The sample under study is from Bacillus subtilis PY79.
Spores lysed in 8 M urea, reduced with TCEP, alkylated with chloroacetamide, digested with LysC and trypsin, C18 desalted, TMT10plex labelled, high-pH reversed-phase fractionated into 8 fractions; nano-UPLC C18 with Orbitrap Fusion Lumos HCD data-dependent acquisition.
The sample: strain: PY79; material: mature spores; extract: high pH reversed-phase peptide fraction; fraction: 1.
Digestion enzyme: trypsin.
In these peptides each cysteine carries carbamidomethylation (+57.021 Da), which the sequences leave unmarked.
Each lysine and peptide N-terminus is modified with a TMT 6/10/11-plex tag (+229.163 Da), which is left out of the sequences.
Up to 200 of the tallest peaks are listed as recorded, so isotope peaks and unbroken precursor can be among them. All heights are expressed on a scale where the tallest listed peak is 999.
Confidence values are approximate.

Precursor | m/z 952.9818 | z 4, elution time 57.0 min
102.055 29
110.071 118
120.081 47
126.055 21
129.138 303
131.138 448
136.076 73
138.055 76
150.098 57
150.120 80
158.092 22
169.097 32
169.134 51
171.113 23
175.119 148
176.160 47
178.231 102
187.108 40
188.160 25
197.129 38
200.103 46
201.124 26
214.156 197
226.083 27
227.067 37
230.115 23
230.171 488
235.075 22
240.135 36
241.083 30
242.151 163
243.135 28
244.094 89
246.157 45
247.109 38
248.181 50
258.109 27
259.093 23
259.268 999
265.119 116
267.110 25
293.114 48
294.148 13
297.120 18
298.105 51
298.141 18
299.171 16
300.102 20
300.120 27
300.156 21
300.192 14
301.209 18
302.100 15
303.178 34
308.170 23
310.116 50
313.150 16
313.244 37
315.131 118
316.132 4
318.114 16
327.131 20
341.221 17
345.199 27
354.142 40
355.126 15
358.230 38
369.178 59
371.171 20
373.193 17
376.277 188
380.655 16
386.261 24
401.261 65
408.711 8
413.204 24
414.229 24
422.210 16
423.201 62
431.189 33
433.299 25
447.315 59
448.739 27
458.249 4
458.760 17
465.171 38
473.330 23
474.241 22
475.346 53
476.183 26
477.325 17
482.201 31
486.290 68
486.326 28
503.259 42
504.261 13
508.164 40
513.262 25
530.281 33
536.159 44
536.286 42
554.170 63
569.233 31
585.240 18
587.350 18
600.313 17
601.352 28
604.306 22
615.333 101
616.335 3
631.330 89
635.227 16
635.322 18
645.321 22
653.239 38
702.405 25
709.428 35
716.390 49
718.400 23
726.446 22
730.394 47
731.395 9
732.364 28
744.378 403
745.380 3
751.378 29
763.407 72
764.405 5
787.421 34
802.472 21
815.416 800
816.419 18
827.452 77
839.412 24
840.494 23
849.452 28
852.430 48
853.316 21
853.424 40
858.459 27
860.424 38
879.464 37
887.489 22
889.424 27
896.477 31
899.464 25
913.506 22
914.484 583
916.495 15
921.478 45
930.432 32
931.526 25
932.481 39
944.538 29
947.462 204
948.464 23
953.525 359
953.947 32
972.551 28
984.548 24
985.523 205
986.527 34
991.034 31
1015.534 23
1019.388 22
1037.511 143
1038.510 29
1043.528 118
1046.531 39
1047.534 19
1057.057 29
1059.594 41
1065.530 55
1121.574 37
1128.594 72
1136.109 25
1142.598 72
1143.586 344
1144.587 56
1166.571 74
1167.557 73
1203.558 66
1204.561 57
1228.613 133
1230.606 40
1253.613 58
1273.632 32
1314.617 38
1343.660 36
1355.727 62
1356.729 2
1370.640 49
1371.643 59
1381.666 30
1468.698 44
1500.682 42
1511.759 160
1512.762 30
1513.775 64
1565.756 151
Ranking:
  QQEEAVAQDVLQEDQKPAAEPVSQQTQEAR, 90%
Error: -7.9 ppm; Cleavages seen: 20 of 29; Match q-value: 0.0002; From protein: Spore coat protein O (cotO, O31622); Residues: 58-87; Observed mass: 3807.898 Da; Residues the ladder does not order: V10-K16, P17-A18, A19-E20, Q27-E28
What each peak is: 815.416 [b5], 914.484 [b6], 230.171 [tag ion], 131.138 [reporter ion], 744.378 [b4], 1143.586 [y10], 129.138 [reporter ion], 985.523 [b7], 947.462 [y8], 242.151 [int(AVA)], 1511.759 [y14], 175.119 [y1], 1228.613 [b9], 315.131 [int(AQD)], 615.333 [b3], 486.290 [b2], 369.178 [int(PAAE)], 1144.587 [y10 isotope], 730.394 [int(EDQK)], 246.157 [y2], 503.259 [y4], 1046.531 [y9], 358.230 [b1], 860.424 [y7], 1343.660 [y12], 240.135 [int(PAA)], 986.527 [b7 isotope], 787.421 [a5], 930.432 [y8-NH3], 896.477 [b6-H2O], 1512.762 [y14 isotope], 102.055 [Imm-E], 732.364 [y6], 601.352 [int(DQK)], 899.464 [y22+++], 413.204 [int(EPVS)], 948.464 [y8 isotope], 604.306 [y5], 158.092 [y1-NH3], 474.241 [y8++], 300.156 [int(EAV)], 1047.534 [y9 isotope], 298.141 [int(AEP)], 816.419 [b5 isotope], 341.221 [int(VLQ)], 422.210 [y7-NH3++], 299.171 [int(VAQ)], 294.148 [y5-NH3++], 504.261 [y4 isotope], 731.395 [int(EDQK) isotope], 316.132 [int(AQD) isotope], 616.335 [b3 isotope], 745.380 [b4 isotope]